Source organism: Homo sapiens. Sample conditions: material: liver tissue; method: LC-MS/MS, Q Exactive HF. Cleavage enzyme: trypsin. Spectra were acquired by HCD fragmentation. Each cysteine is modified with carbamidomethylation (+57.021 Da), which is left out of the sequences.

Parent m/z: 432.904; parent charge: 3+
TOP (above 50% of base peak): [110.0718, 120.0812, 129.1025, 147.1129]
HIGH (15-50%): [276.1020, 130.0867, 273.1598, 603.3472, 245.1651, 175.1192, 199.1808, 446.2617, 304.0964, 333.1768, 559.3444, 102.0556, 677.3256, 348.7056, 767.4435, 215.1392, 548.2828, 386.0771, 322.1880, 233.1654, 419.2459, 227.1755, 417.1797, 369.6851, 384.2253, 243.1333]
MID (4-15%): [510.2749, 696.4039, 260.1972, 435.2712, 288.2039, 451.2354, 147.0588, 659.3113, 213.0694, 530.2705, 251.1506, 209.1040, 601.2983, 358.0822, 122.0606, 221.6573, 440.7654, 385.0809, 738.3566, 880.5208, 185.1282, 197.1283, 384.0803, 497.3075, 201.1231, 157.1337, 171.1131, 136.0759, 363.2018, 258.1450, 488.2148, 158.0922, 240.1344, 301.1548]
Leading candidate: [Carbamyl]-MELLAHLLGEK
Reliability: 0.99
Explained intensity: 62%
Protein match: Glutathione S-transferase kappa 1 (GSTK1, Q9Y2Q3)
Residues: 203-213
Ions assigned: 102.0556 [E immonium]; 110.0718 [H immonium]; 129.1025 [y1-H2O]; 130.0867 [y1-NH3]; 147.0588 [a1]; 147.1129 [y1]; 157.1337 [internal LA-CO]; 171.1131 [internal LG]; 185.1282 [internal LA]; 199.1808 [internal LL-CO]; 209.1040 [internal AH]; 215.1392 [internal EL-CO]; 227.1755 [internal LL]; 243.1333 [internal EL]; 251.1506 [internal HL]; 258.1450 [y2-H2O]; 276.1020 [a2]; 304.0964 [b2]; 322.1880 [internal LAH]; 333.1768 [y3]; 348.7056 [y6++]; 369.6851 [b6++]; 384.2253 [y7++]; 417.1797 [b3]; 435.2712 [internal LLAH]; 440.7654 [y8++]; 446.2617 [y4]; 497.3075 [y9++]; 530.2705 [b4]; 559.3444 [y5]; 601.2983 [b5]; 696.4039 [y6]; 738.3566 [b6]; 767.4435 [y7]; 880.5208 [y8]
Probable second peptide in the scan: SKFFIEEMIR [z=3] - 175.1192 [y1]; 288.2039 [y2]; 363.2018 [b3]; 419.2459 [y3]; 510.2749 [b4]; 548.2828 [y4]; 677.3256 [y5]